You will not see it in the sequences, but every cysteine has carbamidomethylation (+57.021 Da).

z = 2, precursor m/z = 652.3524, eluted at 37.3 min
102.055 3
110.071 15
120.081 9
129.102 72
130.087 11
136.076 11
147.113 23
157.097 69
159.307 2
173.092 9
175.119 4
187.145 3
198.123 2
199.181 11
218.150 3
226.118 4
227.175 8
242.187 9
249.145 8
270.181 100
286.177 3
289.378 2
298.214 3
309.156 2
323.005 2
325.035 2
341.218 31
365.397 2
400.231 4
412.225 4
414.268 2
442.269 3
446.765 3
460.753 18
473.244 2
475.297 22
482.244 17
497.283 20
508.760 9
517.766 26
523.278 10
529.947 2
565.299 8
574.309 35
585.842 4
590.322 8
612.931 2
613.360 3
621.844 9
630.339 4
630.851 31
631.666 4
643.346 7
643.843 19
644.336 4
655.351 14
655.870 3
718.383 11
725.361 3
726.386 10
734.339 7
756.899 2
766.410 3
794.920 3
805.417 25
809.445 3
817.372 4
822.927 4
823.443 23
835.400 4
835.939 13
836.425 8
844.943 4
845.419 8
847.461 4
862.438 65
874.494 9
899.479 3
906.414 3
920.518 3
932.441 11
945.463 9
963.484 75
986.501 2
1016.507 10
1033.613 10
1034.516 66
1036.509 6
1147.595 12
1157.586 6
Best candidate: [Carbamyl]-LLATGSQDRTAK (almost certain)
Mods: carbamylation on the N-terminus | Formula: C53H94N18O20 | Monoisotopic mass: 1302.6892 Da | Mass error: +0.8 ppm | Bonds covered: 10 of 11 | Source protein: Transducin beta-like protein 3 (TBL3, Q12788) | Position in protein: 493-504 | Taxon: Homo sapiens | Stretches of unproven order: R9-T10
Identified fragments: y_1 at 147.11; y_2 at 218.15; y_4 at 475.30; y_5 at 590.32; y_6 at 718.38; y_7 at 805.42; y_8 at 862.44; y_9 at 963.48; y_9^2 at 482.24; y_10 at 1034.52; y_10^2 at 517.77; y_11 at 1147.60; y_11^2 at 574.31; b_1 at 157.10; b_2 at 270.18; b_3 at 341.22; b_4 at 442.27; b_11 at 1157.59; y_1-NH3 at 130.09; y_8-NH3 at 845.42; y_9-H2O at 945.46; y_9-H2O^2 at 473.24; y_10-H2O at 1016.51; y_10-H2O^2 at 508.76; y_11-H2O^2 at 565.30; a_1 at 129.10; a_2 at 242.19; a_4 at 414.27; p-H2O^2 at 643.35; p-NH3^2 at 643.84; internal AT at 173.09; internal LAT at 286.18

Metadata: The sample under study is from Homo sapiens. Sample conditions: strain: U2OS; treatment: hydroxyurea; time: 24 h; extract: His10-SUMO-2 conjugate purification (denaturing). The enzyme used for digestion was trypsin. Which fragmentation method? HCD.